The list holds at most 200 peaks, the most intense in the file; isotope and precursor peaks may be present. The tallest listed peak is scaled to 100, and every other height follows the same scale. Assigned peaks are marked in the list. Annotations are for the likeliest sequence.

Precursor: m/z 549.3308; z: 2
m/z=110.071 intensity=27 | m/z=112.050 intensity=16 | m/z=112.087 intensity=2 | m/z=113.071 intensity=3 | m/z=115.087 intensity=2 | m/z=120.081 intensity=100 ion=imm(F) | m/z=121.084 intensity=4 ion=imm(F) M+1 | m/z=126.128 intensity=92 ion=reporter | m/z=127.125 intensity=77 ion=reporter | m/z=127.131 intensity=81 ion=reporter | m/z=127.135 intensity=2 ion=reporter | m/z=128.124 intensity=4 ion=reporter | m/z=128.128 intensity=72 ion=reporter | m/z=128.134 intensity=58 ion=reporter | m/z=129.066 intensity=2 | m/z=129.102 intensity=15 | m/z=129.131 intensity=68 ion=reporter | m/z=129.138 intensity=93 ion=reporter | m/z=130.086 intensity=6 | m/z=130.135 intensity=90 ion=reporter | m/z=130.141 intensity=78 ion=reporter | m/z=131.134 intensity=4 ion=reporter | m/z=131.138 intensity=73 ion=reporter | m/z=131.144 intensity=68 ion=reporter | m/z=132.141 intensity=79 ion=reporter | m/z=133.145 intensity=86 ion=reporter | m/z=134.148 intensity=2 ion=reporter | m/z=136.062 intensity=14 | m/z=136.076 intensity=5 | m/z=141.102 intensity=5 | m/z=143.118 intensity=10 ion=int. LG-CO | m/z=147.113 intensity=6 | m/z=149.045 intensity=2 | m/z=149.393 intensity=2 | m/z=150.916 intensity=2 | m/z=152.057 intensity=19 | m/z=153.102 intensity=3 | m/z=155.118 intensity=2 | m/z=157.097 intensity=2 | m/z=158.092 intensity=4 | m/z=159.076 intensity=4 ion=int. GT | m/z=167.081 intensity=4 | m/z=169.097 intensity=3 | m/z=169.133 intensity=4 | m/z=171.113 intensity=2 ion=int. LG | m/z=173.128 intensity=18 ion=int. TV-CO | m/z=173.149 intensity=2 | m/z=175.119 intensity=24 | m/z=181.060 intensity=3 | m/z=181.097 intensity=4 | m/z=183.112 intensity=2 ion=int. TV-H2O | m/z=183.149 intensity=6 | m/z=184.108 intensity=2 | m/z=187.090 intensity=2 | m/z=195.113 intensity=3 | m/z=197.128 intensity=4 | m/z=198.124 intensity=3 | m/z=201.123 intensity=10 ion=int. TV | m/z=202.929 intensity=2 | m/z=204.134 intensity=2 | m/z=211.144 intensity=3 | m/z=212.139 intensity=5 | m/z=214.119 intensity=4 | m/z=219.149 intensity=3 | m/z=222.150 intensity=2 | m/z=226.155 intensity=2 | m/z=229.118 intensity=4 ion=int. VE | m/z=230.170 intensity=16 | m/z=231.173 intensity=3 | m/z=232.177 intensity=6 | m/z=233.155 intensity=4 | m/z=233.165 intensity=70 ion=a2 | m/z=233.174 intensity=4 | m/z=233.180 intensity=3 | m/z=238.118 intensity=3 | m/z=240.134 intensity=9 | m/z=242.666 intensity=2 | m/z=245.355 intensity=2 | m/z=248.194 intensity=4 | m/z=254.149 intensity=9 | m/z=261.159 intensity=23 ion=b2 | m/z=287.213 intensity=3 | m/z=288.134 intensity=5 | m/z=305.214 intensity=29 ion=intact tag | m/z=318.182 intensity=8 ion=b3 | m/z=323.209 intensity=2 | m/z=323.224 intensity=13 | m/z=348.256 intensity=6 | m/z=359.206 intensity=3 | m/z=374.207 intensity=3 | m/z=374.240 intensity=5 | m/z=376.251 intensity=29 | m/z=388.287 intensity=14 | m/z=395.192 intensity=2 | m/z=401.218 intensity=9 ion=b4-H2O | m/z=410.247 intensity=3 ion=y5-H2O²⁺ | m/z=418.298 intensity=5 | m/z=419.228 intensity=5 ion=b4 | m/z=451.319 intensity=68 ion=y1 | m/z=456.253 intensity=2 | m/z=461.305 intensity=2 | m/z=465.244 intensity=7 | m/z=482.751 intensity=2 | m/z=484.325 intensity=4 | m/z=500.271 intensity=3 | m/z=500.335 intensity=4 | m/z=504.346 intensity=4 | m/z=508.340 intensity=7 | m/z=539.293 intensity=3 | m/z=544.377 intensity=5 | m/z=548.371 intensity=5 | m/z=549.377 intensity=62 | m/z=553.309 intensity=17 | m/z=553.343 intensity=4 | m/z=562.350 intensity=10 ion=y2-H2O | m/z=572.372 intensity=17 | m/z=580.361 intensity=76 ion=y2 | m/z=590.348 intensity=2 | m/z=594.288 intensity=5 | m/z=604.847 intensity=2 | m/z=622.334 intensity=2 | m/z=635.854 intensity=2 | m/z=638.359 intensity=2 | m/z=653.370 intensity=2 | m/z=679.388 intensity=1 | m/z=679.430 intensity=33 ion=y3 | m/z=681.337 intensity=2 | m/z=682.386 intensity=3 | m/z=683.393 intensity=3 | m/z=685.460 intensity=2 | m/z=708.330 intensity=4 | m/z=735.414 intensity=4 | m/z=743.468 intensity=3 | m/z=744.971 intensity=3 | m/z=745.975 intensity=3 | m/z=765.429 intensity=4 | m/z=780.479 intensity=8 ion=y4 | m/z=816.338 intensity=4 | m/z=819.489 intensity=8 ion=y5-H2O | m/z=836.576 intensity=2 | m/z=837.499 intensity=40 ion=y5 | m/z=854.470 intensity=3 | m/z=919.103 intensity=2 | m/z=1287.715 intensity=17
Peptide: FLGTVEK(tmtpro) [98%]
Monoisotopic mass: 1096.6453 Da | Explained intensity: 72% | Backbone bonds with an ion: 5 of 6 | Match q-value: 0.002

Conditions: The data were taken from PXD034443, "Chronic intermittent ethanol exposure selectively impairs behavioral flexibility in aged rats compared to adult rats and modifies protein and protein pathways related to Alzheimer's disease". The material is from Rattus norvegicus. Recorded for this sample: material: hippocampus; time: young adult (8 weeks old at start); extract: phosphopeptide enrichment; tmt mix: ethanol gavage and water gavage rats; fraction: 10. Proteins were digested with trypsin. Tandem mass spectra were obtained on Q Exactive HF.